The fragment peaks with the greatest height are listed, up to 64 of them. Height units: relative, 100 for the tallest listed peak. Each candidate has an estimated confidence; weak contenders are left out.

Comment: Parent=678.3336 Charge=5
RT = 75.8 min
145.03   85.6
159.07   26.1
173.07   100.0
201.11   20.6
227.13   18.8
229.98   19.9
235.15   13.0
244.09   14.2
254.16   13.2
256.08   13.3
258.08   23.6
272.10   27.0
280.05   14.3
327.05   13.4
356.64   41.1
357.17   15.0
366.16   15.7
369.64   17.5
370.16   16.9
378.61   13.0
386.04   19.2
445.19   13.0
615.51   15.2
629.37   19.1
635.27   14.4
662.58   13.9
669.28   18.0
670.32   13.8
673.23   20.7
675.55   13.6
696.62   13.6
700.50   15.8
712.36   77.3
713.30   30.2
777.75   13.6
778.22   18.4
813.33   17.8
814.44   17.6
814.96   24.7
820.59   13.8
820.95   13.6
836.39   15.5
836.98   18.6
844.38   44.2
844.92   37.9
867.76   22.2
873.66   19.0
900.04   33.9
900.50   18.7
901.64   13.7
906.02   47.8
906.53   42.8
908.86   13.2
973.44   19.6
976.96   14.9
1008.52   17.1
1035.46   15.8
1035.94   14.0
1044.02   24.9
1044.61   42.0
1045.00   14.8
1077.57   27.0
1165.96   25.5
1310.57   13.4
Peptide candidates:
* TAVTAAGTPC[Carbamidomethyl]QGWAAQEPHRHSIFTPQTNPR 0.99
Mods: carbamidomethylation on C10; Elemental formula: C146H223N47O45S; Monoisotopic mass: 3386.6327 Da; Matched intensity: 45%; Cleavages seen: 11 of 30; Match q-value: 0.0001; Species: Mus musculus
Fragment annotation: 386.04 = y3 | 712.36 = y6 | 356.64 = y6^2 | 813.33 = y7 | 844.38 = y14^2 | 908.86 = y15^2 | 973.44 = y16^2 | 1008.52 = y17^2 | 1044.02 = y18^2 | 696.62 = y18^3 | 873.66 = y22^3 | 906.02 = y23^3 | 173.07 = b2 | 673.23 = b8 | 145.03 = a2 | 244.09 = a3 or y4^2 | 254.16 = b3-18 or y2-18 | 272.10 = y2 or b3 | 159.07 = Imm-W | 713.30 = y6 13C

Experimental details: Biological source: Mus musculus. The peptides come from proteins digested with trypsin. Fragment masses are of low resolution, good to about 0.5 m/z.